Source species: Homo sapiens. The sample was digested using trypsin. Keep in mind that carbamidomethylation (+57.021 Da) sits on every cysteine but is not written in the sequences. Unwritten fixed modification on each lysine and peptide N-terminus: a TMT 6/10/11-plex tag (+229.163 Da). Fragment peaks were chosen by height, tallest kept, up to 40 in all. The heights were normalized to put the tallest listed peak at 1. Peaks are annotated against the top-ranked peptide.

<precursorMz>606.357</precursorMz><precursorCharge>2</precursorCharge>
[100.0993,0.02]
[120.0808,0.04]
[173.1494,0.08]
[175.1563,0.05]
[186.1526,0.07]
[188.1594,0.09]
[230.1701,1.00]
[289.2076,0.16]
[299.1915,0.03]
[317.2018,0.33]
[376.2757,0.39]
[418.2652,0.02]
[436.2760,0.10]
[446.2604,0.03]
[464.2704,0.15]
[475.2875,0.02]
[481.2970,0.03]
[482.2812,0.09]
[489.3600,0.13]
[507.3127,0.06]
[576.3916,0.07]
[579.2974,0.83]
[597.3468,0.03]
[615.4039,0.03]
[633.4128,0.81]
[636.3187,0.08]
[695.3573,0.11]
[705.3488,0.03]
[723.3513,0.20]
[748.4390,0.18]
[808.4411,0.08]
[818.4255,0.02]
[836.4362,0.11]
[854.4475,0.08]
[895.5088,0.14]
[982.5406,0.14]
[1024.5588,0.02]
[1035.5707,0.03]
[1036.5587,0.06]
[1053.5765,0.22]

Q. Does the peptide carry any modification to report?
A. Yes, it carries deamidation on N3.

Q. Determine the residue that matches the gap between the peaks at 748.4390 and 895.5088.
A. For a gap of 147.0698, the match is phenylalanine (F), with residue mass 147.0684.

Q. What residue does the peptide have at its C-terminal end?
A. K, that is, lysine.

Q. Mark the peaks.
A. 120.0808 immonium F | 230.1701 whole tag | 289.2076 a_1 | 317.2018 b_1 | 376.2757 y_1 | 436.2760 a_2 | 446.2604 b_2-H2O | 464.2704 b_2 | 489.3600 y_2 | 576.3916 y_3 | 579.2974 b_3 | 597.3468 precursor-H2O++ | 615.4039 y_4-H2O | 633.4128 y_4 | 636.3187 b_4 | 695.3573 a_5 | 723.3513 b_5 | 748.4390 y_5 | 808.4411 a_6 | 818.4255 b_6-H2O | 836.4362 b_6 | 895.5088 y_6

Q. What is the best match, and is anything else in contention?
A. SFN[Deamidated]GSLK
Certainty: very strong, 99%

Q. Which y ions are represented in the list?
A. y1, y2, y3, y4, y5 and y6.

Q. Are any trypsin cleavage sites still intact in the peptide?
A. Count: 0.

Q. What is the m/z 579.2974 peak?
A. The peak at m/z 579.2974 is the ion b_3, which here means the first 3 residues (SFN), charge 1+.

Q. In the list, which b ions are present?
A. b1, b2, b3, b4, b5 and b6.